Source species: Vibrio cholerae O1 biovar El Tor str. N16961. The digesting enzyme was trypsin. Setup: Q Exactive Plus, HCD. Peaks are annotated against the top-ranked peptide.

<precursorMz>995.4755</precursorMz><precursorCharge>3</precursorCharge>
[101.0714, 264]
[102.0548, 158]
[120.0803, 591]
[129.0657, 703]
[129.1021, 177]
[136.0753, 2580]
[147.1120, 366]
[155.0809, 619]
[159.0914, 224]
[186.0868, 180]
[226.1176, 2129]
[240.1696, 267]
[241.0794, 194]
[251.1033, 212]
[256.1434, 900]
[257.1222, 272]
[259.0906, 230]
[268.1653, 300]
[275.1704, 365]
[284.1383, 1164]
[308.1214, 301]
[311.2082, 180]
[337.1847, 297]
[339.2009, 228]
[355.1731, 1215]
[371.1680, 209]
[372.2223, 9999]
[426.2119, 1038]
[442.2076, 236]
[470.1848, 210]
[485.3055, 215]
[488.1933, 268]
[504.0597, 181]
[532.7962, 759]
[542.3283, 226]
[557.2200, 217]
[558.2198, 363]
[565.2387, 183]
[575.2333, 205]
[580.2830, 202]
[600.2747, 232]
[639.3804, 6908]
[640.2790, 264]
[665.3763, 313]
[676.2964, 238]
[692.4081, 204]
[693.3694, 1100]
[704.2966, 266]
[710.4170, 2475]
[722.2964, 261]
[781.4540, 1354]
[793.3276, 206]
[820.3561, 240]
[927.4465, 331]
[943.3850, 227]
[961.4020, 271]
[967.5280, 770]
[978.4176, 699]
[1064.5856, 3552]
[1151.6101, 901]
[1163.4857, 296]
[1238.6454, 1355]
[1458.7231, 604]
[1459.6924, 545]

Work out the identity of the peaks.
147.11 is y1, 275.17 is y2, 372.22 is y3, 485.31 is y4, 542.33 is y5, 639.38 is y6, 710.42 is y7, 781.45 is y8, 967.53 is y9, 1064.59 is y10, 532.80 is y10^2+, 1151.61 is y11, 1238.65 is y12, 1458.72 is y14, 129.07 is b2, 488.19 is b5, 575.23 is b6, 722.30 is b7, 793.33 is b8, 978.42 is b10, 1163.49 is b12, 129.10 is y1-H2O, 470.18 is b5-H2O, 557.22 is b6-H2O, 101.07 is a2, 155.08 is PG internal, 186.09 is AN internal, 226.12 is PQ internal, 241.08 is EE-H2O internal, 251.10 is SY internal, 256.14 is PW-CO internal, 257.12 is ANA internal, 259.09 is EE internal, 268.17 is PGI internal, 284.14 is PW internal, 308.12 is SYG internal, 339.20 is IPQ internal, 355.17 is PWA internal, 371.17 is SPW internal, 426.21 is PWAA internal, 442.21 is SPWA internal, 580.28 is PWAAPG internal, 102.05 is Imm-E, 120.08 is Imm-F, 136.08 is Imm-Y, 159.09 is Imm-W

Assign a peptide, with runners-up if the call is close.
GAEETSFANAGQISYGYSSPWAAPGIPQK (0.99)

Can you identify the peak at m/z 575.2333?
The peak at m/z 575.2333 is assigned to b6, which represents the first 6 residues (GAEETS), charge 1+.